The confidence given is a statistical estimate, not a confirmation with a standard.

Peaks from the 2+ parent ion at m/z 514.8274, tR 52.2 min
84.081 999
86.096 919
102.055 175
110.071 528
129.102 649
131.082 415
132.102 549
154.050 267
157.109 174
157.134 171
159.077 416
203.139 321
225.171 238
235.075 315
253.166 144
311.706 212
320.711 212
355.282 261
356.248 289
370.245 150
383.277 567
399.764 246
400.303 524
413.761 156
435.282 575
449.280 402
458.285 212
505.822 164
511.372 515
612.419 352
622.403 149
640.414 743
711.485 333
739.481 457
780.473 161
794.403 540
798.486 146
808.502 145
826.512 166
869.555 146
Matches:
- RLLKEVSAL: 0.99
Theoretical neutral mass: 1027.6390 Da
Precursor mass error: +1.2 ppm
Intensity explained: 63%
Cleavages seen: 6 of 8
Source protein: Probable inactive tRNA-specific adenosine deaminase-like protein 3 (ADAT3, Q96EY9)
Position in protein: 58-66
Species: Homo sapiens
Peaks accounted for:
mz,ion
84.081,K-NH3 immonium
86.096,L/I immonium
102.055,E immonium
131.082,internal SA-CO
132.102,y1
159.077,internal SA
203.139,y2
253.166,b2-NH3
311.706,b5-H2O++
320.711,b5++
355.282,a3
370.245,b6++
383.277,b3
413.761,b7++
449.280,b8++
505.822,precursor-H2O++
511.372,b4
612.419,a5
622.403,b5-H2O
640.414,b5
711.485,a6
739.481,b6
808.502,b7-H2O
826.512,b7

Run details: Source organism: Homo sapiens. Conditions of this sample: run type: fraction series; strain: SK-N-MC expressing HLA-A*02:01; material: cells; health: Ewing sarcoma; treatment: interferon gamma; dose: 100 IU/mL; time: 24 h; extract: HLA class I peptides (bb7.2 immunoprecipitation); fraction: 10. Data were acquired on peptides that had not been treated with a protease. MS/MS on Orbitrap Fusion, fragmentation by HCD.